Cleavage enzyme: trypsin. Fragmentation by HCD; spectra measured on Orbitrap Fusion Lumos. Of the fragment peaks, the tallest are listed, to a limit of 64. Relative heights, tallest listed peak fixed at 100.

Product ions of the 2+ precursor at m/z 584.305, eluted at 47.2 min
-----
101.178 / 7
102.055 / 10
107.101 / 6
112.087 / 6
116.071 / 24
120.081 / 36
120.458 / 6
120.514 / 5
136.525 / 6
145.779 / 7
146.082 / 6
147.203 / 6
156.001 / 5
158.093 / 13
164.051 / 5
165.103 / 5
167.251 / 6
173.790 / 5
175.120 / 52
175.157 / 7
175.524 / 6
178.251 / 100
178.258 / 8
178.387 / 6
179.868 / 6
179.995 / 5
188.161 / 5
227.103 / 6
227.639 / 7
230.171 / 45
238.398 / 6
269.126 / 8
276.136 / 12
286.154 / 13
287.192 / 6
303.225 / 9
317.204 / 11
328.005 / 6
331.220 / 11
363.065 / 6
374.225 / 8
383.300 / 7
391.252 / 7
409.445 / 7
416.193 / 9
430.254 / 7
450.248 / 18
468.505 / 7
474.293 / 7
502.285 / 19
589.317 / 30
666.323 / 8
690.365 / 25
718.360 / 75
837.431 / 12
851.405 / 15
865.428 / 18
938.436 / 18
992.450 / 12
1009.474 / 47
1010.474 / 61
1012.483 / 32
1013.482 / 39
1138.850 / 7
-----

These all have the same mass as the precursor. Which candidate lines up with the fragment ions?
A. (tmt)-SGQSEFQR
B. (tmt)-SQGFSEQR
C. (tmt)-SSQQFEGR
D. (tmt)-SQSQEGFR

A: (tmt)-SGQSEFQR.

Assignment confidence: very strong, 99%
Assigned peaks: {"imm. E": 102.055, "imm. R-17": 112.087, "imm. F": 120.081, "y1-17": 158.093, "y1": 175.120, "tag ion": 230.171, "y2-17": 286.154, "b1": 317.204, "b2": 374.225, "y3": 450.248, "a3": 474.293, "b3": 502.285, "b4": 589.317, "y5": 666.323, "a5": 690.365, "b5": 718.360, "a6": 837.431, "y7": 851.405, "b6": 865.428}